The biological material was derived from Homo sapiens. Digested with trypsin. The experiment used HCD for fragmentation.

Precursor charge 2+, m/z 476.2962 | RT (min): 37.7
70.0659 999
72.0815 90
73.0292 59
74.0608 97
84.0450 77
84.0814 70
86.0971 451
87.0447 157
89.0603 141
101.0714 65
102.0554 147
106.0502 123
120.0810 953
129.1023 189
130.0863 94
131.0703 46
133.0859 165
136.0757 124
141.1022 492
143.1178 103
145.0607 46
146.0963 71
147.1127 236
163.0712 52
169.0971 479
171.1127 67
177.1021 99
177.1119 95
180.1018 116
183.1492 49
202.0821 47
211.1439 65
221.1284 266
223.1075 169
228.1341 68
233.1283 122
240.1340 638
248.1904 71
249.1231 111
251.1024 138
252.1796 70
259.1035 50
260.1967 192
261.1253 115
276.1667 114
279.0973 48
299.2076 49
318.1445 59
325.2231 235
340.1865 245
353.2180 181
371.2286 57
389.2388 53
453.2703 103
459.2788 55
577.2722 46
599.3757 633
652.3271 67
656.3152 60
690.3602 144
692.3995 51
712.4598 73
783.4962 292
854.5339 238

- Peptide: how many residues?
  9 residues.

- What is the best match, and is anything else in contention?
  PAAIPIEIK
Estimated confidence: very strong

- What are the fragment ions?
  70.0659  immonium P
84.0450  immonium E-H2O
84.0814  immonium K-NH3
86.0971  immonium L/I
102.0554  immonium E
129.1023  y1-H2O
130.0863  y1-NH3
141.1022  a2
147.1127  y1
169.0971  b2
183.1492  int IP-CO
211.1439  int IP
240.1340  b3
260.1967  y2
325.2231  a4
340.1865  int PIE
353.2180  b4
371.2286  y3-H2O
389.2388  y3
453.2703  int IPIE
599.3757  y5
692.3995  b7
712.4598  y6
783.4962  y7
854.5339  y8